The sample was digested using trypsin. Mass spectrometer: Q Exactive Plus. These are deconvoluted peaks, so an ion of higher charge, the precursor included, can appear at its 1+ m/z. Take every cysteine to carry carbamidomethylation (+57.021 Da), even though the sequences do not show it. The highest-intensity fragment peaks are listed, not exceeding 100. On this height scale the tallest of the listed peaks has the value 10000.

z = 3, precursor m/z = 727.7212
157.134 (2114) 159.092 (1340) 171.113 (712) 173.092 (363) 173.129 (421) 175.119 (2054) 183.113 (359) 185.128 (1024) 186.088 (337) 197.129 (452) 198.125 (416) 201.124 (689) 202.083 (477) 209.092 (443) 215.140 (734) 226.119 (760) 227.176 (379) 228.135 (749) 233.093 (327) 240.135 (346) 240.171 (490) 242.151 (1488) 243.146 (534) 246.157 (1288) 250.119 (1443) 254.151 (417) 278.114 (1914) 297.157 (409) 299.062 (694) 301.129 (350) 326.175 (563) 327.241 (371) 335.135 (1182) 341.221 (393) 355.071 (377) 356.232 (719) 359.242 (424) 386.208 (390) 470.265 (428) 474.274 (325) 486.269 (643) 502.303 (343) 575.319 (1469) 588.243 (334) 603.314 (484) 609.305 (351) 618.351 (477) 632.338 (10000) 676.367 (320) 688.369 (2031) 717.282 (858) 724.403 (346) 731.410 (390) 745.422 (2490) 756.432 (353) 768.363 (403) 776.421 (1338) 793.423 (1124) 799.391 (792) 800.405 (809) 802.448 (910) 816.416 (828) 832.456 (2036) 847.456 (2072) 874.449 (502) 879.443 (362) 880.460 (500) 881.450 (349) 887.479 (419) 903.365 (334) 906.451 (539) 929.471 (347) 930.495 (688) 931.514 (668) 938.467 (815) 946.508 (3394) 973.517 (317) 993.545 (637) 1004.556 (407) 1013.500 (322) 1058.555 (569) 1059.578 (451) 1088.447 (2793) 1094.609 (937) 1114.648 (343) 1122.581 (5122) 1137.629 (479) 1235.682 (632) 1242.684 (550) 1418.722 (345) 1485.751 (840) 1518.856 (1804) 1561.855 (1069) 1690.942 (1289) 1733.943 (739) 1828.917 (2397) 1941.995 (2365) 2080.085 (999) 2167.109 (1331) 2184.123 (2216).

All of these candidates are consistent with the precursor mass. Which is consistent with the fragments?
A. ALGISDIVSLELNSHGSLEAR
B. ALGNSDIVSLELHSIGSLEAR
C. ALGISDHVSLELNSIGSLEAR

Which one? C, ALGISDHVSLELNSIGSLEAR. Match counts for b and y ions: 7 for A, 9 for B and 16 for C.

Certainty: very strong
Assignments: y1 at 175.119 | y2 at 246.157 | y5 at 575.319 | y6 at 632.338 | y7 at 745.422 | y8 at 832.456 | y9 at 946.508 | y10 at 1059.578 | b2 at 185.128 | b3 at 242.151 | b8 at 793.423 | b9 at 880.460 | b10 at 993.545 | b11 at 1122.581 | b12 at 1235.682 | b17++ at 847.456 | y9-NH3 at 929.471 | b14-H2O at 1418.722 | a2 at 157.134 | LELN internal at 470.265